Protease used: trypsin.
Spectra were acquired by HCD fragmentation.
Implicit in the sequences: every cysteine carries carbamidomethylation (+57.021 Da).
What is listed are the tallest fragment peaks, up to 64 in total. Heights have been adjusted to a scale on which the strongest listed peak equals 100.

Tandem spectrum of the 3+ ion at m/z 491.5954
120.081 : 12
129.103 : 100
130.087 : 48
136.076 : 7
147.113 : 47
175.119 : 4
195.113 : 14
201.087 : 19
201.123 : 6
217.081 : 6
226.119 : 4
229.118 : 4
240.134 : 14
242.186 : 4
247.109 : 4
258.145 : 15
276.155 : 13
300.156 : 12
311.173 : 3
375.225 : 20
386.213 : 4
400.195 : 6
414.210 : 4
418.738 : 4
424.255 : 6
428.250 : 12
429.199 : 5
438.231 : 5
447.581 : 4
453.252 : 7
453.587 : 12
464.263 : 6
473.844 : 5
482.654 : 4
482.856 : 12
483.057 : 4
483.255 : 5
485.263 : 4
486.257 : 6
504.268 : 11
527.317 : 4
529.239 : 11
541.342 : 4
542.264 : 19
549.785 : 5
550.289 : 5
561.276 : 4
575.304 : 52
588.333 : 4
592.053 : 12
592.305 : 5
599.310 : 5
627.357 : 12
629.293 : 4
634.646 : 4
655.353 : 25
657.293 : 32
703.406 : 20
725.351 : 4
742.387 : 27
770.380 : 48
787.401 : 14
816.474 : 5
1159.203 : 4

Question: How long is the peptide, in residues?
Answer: 12 residues long.

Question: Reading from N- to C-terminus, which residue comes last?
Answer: K (lysine).

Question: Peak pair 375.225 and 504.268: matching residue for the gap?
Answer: Observed difference: 129.043. Matching residue: glutamate (E). Residue mass: 129.043.

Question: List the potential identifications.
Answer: DQREQLKAEVEK [0.99]

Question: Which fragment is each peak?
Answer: 129.10 y1-H2O, 130.09 y1-NH3, 147.11 y1, 201.09 internal AE, 201.12 internal EV-CO, 229.12 internal EV, 242.19 internal LK, 258.15 y2-H2O, 276.16 y2, 300.16 internal AEV, 375.23 y3, 400.20 b3, 414.21 internal QRE, 428.25 internal KAEV, 429.20 internal AEVE, 453.25 y11+++, 464.26 y8-NH3++, 485.26 b8++, 486.26 y4-H2O, 504.27 y4, 529.24 b4, 549.79 b9++, 550.29 b9++ 13C, 575.30 y5, 599.31 b10++, 657.29 b5, 703.41 y6, 742.39 a6, 770.38 b6, 816.47 y7